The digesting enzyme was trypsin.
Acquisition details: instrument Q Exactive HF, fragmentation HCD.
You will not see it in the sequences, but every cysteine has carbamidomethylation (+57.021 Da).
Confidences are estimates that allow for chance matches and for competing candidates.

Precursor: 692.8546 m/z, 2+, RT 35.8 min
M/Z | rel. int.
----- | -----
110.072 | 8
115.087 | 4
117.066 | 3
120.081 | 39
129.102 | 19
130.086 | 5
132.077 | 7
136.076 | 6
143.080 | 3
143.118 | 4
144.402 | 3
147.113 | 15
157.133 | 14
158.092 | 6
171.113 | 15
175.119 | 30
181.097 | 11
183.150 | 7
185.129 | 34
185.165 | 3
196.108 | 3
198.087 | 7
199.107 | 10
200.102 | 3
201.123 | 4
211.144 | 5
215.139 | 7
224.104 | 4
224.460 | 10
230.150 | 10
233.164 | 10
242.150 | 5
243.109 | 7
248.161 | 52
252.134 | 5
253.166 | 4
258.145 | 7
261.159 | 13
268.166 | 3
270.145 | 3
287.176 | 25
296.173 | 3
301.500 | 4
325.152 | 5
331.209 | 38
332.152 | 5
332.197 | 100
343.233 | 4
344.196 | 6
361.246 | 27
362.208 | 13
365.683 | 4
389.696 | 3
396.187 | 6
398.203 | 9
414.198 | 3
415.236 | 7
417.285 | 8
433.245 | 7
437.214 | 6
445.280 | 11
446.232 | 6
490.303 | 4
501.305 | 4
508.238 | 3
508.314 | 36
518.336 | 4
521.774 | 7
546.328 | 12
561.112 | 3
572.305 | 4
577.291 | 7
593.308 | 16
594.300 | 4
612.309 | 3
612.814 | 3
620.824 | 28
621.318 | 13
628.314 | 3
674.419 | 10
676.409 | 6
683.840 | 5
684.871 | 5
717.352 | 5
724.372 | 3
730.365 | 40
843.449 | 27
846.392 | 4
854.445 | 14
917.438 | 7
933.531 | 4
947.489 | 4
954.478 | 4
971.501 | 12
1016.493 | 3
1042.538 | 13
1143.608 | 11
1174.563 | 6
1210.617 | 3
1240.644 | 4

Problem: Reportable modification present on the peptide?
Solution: Nope.

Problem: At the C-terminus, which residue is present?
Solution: R (arginine).

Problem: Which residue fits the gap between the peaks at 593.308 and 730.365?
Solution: Observed 137.057, residue mass 137.059, matched to histidine (H).

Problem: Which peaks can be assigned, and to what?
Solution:
175.12  y1
331.21  y3
446.23  y4
593.31  y5
730.37  y6
365.68  y6^2
843.45  y7
971.50  y8
1042.54  y9
521.77  y9^2
572.31  y10^2
1240.64  y11
620.82  y11^2
414.20  b5
158.09  y1-17
954.48  y8-17
612.31  y11-17^2
224.10  b3-18
325.15  b4-18
396.19  b5-18
117.07  a2
683.84  prec-18^2
252.13  internal PTA-18
270.15  internal PTA
398.20  internal PTAQ
110.07  imm H
120.08  imm F
612.81  y11-17^2 iso1

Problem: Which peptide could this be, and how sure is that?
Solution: GSPTAQLHFDGVR (confidence 0.99)

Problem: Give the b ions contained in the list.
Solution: b5.

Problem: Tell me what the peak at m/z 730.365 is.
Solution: The signal at m/z 730.365 corresponds to y6, namely the last 6 residues (HFDGVR), charge 1+.

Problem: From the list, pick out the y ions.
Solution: y1, y3, y4, y5, y6, y7, y8, y9, y10 and y11.